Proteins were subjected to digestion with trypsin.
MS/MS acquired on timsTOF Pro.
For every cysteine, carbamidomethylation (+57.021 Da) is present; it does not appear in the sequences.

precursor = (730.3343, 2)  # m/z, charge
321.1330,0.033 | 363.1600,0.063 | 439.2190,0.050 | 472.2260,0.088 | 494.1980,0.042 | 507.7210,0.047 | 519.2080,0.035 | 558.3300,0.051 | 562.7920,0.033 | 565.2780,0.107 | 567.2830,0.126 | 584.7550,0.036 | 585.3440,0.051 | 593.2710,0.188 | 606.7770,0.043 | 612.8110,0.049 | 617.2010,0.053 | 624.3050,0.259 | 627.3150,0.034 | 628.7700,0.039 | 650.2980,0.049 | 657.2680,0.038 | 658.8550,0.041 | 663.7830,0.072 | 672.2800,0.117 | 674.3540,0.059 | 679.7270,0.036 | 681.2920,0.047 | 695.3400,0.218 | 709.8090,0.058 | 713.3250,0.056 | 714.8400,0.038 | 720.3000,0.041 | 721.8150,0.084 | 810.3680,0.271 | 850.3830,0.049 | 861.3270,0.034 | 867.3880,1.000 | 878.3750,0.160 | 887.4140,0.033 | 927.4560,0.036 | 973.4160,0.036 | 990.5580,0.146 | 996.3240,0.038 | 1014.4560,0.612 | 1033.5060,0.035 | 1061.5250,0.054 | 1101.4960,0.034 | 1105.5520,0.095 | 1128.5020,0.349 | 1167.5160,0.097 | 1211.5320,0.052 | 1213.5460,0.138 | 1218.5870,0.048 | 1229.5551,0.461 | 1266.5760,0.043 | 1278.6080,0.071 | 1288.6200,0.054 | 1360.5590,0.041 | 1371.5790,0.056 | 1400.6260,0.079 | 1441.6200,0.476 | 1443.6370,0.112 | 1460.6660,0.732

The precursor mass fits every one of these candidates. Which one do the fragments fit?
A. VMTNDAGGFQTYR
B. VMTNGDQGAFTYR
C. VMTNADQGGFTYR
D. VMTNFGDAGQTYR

D (VMTNFGDAGQTYR).

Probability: 99%
Ions assigned:
| m/z | ion |
|---|---|
| 565.2780 | a(5) |
| 567.2830 | y(4) |
| 593.2710 | b(5) |
| 624.3050 | y(5) |
| 650.2980 | b(6) |
| 672.2800 | y(12)-NH3++ |
| 695.3400 | y(6) |
| 721.8150 | precursor-NH3++ |
| 810.3680 | y(7) |
| 867.3880 | y(8) |
| 1014.4560 | y(9) |
| 1128.5020 | y(10) |
| 1211.5320 | y(11)-H2O |
| 1229.5551 | y(11) |